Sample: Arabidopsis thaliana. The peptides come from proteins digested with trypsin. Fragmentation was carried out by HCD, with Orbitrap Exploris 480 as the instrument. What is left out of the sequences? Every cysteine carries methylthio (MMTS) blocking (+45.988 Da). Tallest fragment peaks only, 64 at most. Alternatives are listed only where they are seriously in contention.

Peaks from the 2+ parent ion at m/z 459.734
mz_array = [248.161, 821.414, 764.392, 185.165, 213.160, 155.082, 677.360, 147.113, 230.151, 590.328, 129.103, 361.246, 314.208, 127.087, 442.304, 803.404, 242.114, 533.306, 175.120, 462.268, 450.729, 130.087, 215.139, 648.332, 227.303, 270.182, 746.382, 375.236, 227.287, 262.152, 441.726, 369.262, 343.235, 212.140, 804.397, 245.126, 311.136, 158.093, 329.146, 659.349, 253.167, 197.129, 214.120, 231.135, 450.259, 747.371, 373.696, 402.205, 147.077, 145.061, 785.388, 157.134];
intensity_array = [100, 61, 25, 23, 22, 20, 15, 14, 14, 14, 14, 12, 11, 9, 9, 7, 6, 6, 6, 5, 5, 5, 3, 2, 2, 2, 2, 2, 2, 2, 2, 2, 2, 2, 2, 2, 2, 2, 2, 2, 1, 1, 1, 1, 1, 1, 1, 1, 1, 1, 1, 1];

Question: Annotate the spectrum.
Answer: 127.09 (a2); 145.06 (internal GS); 155.08 (b2); 158.09 (y1-NH3); 175.12 (y1); 214.12 (a3); 242.11 (b3); 245.13 (y2-NH3); 262.15 (y2); 311.14 (b4-H2O); 329.15 (b4); 373.70 (y8-H2O^2); 375.24 (y3); 402.21 (y9-H2O^2); 450.73 (parent-H2O^2); 462.27 (y4); 533.31 (y5); 590.33 (y6); 659.35 (y7-H2O); 677.36 (y7); 746.38 (y8-H2O); 747.37 (y8-NH3); 764.39 (y8); 803.40 (y9-H2O); 821.41 (y9)

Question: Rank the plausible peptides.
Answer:
1) PGSSGASLSR [99%]

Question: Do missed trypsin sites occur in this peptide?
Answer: The peptide contains none.

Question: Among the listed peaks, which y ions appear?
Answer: y1, y2, y3, y4, y5, y6, y7, y8 and y9.